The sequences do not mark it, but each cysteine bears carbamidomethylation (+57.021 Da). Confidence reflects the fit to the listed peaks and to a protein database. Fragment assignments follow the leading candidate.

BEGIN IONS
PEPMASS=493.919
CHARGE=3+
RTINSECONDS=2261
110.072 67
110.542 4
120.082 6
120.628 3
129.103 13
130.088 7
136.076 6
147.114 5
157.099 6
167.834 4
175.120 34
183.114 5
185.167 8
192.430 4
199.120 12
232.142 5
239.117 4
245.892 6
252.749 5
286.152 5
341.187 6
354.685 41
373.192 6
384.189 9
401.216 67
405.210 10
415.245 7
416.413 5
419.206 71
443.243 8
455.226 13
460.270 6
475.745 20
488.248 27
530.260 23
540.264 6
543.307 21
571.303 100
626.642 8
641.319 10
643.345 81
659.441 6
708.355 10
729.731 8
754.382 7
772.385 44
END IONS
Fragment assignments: {"571.303": "b4", "643.345": "y5", "419.206": "b6++", "110.072": "immonium H", "401.216": "y3", "772.385": "y6", "354.685": "b5++", "175.120": "y1", "488.248": "prec-NH3+++", "530.260": "y4", "543.307": "a4", "475.745": "b7++", "455.226": "y7++", "199.120": "b1", "641.319": "y10++", "708.355": "b5", "384.189": "y3-NH3", "443.243": "b3", "415.245": "a3", "754.382": "y6-H2O", "540.264": "b8++", "120.082": "immonium F", "373.192": "PFQ internal", "286.152": "b4++"}
Putative IDs:
#1 [Acetyl]-RPFQHELEPER, secure, 99%
Monoisotopic mass: 1478.7266 Da | Protein match: Zinc finger MYND domain-containing protein 19 (ZMYND19, Q96E35) | Protein's organism: Homo sapiens | Residues whose order the peaks leave open: P2-F3, P9-E10

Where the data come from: The sample was sourced from Homo sapiens. The peptides result from digestion with trypsin. Fragmentation | HCD.